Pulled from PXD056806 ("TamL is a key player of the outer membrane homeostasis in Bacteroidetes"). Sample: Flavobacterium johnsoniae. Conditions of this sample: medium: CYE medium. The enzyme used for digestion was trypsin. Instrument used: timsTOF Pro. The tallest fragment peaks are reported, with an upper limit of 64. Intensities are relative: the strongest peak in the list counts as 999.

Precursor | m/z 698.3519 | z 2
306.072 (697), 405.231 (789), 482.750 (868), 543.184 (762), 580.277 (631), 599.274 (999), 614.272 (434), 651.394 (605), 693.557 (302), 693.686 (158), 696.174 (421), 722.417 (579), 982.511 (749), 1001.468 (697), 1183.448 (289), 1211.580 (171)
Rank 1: AIDDQMAAKGFTK
Probability: 0.90
Other contenders: n/a
Modified residues: none | Calculated mass: 1394.6864 Da | Error: +2.0 ppm | Share of listed intensity explained: 32% | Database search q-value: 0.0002 | Order not fixed by the main ion series: A1-I2, D3-M6, A8-G10, F11-K13
Matched peaks: 482.750 y9-NH3 2+, 651.394 y6, 722.417 y7, 1001.468 b10, 1211.580 y11